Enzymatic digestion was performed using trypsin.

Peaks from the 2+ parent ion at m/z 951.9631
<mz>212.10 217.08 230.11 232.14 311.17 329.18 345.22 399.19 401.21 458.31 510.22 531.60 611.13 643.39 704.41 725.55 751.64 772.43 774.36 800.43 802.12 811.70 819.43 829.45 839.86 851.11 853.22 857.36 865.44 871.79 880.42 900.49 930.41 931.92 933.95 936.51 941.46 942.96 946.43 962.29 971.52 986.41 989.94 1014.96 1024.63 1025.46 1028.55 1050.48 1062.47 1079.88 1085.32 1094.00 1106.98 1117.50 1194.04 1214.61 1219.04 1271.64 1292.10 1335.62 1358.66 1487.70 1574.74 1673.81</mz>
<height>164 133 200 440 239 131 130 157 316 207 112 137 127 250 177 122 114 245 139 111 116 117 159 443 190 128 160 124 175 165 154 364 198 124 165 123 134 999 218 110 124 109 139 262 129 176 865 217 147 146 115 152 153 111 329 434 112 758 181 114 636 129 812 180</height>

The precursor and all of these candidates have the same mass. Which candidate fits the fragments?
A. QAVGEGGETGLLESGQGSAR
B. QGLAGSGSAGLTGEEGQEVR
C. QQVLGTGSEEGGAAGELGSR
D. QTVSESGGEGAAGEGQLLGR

Best fit: D
Count the b and y ions that match: 1 for A, 0 for B, 1 for C and 17 for D.

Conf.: 99%
Peak annotations: b2-H2O at 212.10; int. SE at 217.08; b2 at 230.11; y2 at 232.14; b3-H2O at 311.17; b3 at 329.18; y3 at 345.22; b4-NH3 at 399.19; y4 at 458.31; y6 at 643.39; y7 at 772.43; y8 at 829.45; b9-H2O at 857.36; y9 at 900.49; prec-H2O^2 at 942.96; y10 at 971.52; b11-NH3 at 986.41; y11 at 1028.55; y13 at 1214.61; y14 at 1271.64; y15 at 1358.66; y16 at 1487.70; y17 at 1574.74; y18 at 1673.81